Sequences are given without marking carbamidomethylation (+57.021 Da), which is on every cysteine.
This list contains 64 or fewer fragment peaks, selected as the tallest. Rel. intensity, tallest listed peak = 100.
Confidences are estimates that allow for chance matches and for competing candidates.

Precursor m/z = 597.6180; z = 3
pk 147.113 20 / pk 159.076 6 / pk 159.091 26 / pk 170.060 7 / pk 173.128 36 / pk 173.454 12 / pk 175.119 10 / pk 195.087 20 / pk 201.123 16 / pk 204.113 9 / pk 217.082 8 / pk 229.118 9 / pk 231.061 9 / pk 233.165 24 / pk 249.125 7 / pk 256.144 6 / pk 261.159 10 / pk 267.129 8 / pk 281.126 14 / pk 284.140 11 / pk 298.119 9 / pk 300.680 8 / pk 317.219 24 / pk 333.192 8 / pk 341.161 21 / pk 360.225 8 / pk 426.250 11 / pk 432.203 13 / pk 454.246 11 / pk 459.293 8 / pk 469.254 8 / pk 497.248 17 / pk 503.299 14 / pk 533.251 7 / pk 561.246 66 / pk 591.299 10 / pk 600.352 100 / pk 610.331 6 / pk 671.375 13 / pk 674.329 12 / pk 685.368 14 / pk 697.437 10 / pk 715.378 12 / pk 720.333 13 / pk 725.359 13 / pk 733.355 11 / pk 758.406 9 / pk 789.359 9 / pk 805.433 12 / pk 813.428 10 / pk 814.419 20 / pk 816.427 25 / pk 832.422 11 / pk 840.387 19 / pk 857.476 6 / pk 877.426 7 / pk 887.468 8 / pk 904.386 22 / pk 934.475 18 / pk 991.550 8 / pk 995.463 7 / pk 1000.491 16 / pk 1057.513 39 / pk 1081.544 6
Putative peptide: M[Oxidation]RQELDDATDPWGIK
Reliability: 0.99
Modifications: oxidation on M1
Precursor mass error: +0.9 ppm
Share of listed intensity explained: 48%
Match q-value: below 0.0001
Protein: SPFH/Band 7/PHB domain protein (HMPREF0397_1662, D5REM7)
Species: Fusobacterium nucleatum
Precursor neutral mass: 1789.832 Da
Peaks accounted for:
147.113  y1
159.091  imm W
281.126  b4++
300.680  y5++
317.219  y3
341.161  int PWG
432.203  b3
454.246  int PWGI
497.248  b4-CH4SO
503.299  y4
533.251  a4
561.246  b4
600.352  y5
610.331  b5-CH4SO
674.329  b5
715.378  y6
725.359  b6-CH4SO
789.359  b6
816.427  y7
840.387  b7-CH4SO
887.468  y8
904.386  b7

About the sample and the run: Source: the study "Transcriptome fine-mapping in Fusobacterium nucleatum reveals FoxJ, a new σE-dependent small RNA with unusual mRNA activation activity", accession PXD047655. The biological material was derived from Fusobacterium nucleatum subsp. nucleatum ATCC 23726. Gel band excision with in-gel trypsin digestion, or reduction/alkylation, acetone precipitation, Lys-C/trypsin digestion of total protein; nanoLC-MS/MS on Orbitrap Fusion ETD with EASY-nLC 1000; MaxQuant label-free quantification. The sample: strain: ATCC 23726; material: cells; genome: NZ_CP028109.1. enzyme=trypsin. The measurements used Orbitrap Fusion as the mass spectrometer and HCD for fragmentation.